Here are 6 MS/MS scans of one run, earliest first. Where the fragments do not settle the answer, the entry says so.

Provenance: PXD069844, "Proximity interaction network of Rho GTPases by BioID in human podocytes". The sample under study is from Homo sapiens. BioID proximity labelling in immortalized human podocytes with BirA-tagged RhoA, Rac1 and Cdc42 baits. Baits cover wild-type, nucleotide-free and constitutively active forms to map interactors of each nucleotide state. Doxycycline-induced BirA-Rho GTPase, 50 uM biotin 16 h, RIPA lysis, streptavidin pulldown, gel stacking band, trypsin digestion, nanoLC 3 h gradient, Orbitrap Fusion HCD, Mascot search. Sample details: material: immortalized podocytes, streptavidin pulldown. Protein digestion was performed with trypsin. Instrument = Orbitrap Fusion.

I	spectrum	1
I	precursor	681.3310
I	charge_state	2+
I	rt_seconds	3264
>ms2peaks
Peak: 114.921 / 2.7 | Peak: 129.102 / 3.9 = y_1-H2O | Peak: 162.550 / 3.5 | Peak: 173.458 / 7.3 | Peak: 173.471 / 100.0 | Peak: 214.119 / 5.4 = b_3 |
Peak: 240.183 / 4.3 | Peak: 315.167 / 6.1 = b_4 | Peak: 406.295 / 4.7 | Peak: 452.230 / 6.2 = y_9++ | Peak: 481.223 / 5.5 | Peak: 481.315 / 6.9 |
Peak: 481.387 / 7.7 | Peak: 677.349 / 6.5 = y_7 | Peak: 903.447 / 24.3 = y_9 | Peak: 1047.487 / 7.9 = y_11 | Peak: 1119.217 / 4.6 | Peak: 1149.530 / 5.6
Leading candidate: GGVTGSPEASISGS[+27.9949]K (very weak, 15%); GGVTGSPEAS[+27.9949]ISGSK (very weak, 10%); GGVTGSPEASIS[+27.9949]GSK (very weak, 10%)
The site of the modification is ambiguous.
Precursor neutral mass: 1360.647 Da

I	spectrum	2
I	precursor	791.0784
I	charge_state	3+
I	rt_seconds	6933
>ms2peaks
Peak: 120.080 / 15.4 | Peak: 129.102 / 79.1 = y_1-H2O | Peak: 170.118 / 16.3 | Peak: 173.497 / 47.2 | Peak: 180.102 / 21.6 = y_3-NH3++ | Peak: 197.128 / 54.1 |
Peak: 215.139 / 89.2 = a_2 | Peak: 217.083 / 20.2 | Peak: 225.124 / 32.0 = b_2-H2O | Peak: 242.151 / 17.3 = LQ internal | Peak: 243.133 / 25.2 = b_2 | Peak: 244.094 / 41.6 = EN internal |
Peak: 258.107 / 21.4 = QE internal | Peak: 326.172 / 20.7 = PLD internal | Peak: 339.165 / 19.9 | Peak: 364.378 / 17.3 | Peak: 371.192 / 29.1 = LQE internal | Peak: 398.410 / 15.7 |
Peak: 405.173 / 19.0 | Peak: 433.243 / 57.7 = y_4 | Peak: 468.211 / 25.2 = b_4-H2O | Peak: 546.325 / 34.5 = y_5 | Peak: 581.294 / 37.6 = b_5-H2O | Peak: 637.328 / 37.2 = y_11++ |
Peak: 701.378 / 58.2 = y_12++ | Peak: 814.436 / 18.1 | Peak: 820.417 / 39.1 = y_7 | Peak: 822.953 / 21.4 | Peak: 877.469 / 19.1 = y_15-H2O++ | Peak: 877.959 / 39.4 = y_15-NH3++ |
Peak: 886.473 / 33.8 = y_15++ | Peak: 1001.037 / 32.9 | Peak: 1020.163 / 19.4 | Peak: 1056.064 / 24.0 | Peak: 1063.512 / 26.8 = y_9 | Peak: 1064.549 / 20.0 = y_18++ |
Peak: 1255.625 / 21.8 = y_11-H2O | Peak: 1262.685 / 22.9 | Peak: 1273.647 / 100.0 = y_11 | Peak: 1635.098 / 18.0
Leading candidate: ELENLQELKPLDQC[+58.0055]LIGQTK as its M+1 isotope (strong, 90%)
Backbone bonds with an ion: 8 of 19 | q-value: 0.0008 | Organism: Homo sapiens | Precursor neutral mass: 2370.213 Da (M+1 peak)

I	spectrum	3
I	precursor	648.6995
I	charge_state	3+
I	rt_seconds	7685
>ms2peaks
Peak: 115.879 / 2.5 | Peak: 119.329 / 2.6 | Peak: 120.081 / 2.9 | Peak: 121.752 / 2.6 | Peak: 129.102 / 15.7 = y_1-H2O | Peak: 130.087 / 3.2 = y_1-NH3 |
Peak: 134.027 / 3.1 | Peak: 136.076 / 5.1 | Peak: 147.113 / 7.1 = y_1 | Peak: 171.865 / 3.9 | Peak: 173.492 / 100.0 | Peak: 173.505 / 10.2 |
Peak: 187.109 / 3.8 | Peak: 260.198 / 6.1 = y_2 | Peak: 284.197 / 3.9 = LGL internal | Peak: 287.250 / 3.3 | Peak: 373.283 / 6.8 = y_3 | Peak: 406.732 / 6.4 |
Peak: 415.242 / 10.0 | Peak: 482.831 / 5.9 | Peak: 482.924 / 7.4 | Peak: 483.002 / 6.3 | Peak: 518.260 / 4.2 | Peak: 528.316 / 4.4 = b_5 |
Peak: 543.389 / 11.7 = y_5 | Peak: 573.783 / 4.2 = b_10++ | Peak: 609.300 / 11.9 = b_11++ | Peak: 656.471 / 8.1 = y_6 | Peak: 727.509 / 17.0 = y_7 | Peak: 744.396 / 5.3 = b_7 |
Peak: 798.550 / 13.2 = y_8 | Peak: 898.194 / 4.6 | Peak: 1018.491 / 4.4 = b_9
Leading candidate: K[+58.0055]AAAKESLC[+58.0055]QAALGLILK (weak, 45%); KAAAK[+58.0055]ESLC[+58.0055]QAALGLILK (very weak, 30%)
The site of the modification is ambiguous.
Precursor neutral mass: 1943.077 Da

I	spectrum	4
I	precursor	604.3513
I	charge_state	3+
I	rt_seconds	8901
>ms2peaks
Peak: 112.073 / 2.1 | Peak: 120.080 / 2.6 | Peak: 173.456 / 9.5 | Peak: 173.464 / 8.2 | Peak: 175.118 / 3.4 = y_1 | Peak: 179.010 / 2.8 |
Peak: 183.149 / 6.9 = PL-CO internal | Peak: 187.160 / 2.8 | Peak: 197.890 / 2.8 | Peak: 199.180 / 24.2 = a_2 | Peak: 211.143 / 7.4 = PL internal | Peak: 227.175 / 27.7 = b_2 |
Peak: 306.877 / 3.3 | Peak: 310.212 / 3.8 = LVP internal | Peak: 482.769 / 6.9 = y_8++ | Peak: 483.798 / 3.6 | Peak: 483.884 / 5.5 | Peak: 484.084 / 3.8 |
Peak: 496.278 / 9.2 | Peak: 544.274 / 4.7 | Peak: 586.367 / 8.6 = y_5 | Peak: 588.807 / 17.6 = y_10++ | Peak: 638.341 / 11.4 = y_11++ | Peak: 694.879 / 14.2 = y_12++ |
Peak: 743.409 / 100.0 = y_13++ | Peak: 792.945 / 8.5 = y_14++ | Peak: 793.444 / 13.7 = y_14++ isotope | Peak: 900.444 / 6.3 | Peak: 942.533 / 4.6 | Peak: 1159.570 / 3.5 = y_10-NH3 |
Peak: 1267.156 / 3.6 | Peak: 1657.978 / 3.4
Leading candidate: LLVPLVPDLQDVAQLR + a sodium ion in place of a proton (+21.982 Da) (site open) (strong, 90%)
Organism: Homo sapiens | Precursor neutral mass: 1810.032 Da

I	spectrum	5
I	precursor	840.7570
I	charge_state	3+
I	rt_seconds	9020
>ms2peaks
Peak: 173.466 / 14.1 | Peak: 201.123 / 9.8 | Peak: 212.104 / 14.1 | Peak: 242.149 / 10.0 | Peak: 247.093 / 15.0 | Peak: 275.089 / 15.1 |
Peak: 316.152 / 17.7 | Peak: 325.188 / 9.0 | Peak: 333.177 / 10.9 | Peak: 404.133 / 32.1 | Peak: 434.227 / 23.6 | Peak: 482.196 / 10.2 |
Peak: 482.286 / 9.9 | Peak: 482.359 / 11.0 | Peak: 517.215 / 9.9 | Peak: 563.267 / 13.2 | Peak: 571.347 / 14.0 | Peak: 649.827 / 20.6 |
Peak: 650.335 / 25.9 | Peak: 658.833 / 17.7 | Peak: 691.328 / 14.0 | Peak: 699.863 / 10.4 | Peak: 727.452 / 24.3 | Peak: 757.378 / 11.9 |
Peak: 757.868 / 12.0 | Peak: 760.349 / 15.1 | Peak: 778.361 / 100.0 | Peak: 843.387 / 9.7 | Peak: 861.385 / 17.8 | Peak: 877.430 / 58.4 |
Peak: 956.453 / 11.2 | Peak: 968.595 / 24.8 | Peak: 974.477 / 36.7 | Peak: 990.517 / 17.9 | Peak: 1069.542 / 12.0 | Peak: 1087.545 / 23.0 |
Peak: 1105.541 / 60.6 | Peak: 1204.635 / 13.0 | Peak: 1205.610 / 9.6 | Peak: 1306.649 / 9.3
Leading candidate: unknown
Precursor neutral mass: 2519.249 Da

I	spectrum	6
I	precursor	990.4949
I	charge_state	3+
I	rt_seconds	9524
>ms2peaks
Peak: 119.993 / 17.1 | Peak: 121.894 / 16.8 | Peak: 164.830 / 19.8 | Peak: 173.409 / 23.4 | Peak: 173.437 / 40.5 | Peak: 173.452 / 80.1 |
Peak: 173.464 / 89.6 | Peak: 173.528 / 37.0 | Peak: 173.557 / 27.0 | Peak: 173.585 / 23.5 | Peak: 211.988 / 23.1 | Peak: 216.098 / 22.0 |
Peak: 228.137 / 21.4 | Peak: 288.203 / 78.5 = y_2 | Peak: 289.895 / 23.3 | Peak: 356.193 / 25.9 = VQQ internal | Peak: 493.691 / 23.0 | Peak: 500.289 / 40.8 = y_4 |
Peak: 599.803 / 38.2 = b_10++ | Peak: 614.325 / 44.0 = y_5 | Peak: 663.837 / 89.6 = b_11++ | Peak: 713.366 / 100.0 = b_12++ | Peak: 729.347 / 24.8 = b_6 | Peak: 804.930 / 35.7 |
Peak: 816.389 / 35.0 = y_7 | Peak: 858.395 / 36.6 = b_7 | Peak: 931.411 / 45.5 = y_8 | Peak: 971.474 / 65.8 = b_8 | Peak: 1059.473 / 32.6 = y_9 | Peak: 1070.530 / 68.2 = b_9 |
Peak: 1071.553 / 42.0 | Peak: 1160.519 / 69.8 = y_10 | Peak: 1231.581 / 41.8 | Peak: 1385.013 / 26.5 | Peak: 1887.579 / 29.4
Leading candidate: K[+58.0055]PSETQELVQQVLSLATQDSDNPDLR (moderate, 65%)
Precursor neutral mass: 2968.463 Da